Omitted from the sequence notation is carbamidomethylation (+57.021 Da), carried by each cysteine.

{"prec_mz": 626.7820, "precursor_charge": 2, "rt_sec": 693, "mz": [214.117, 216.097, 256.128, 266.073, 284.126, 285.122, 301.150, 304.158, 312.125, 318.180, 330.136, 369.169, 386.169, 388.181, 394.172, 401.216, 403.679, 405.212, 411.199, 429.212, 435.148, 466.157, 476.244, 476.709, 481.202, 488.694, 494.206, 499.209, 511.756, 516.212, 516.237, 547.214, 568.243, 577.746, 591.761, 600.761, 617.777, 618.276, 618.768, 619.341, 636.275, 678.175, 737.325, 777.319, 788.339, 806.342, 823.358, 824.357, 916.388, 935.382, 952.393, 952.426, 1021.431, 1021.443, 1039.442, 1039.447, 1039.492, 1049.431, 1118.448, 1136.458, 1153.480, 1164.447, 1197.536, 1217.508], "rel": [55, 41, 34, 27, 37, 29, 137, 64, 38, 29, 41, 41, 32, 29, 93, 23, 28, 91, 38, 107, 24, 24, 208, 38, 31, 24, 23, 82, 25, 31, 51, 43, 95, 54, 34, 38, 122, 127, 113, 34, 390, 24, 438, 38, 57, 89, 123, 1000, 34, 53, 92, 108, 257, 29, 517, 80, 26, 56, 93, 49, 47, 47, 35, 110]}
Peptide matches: {"VNSQSTCATER": 0.99}
Mods: only the fixed ones; Monoisotopic mass: 1251.5514 Da; Mass error: -1.5 ppm; Backbone bonds with an ion: 9 of 10; Protein match: TadG/vWA-family protein CpaL (cpaL, A0A0H3C404); Protein's organism: Caulobacter vibrioides; Order not shown by the fragments: E10-R11
Peaks accounted for: 214.117 -> b2; 216.097 -> int. SQ; 284.126 -> b3-NH3; 301.150 -> b3; 304.158 -> y2; 369.169 -> y6^2; 388.181 -> y3-NH3; 401.216 -> a4; 403.679 -> y7-H2O^2; 405.212 -> y3; 411.199 -> b4-H2O; 429.212 -> b4; 476.244 -> y4; 476.709 -> y8^2; 499.209 -> b5-NH3; 516.237 -> b5; 568.243 -> y10-H2O^2; 617.777 -> precursor-H2O^2; 618.276 -> precursor-NH3^2; 636.275 -> y5; 737.325 -> y6; 777.319 -> b7; 806.342 -> y7-H2O; 824.357 -> y7; 935.382 -> y8-NH3; 952.426 -> y8; 1021.431 -> y9-H2O; 1039.447 -> y9; 1136.458 -> y10-NH3; 1153.480 -> y10

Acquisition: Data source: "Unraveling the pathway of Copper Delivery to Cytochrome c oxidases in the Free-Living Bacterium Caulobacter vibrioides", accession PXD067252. Origin (species): Caulobacter vibrioides NA1000. The sample: strain: NA1000; material: whole cells. Proteolysis: trypsin. The spectra were recorded on timsTOF Pro.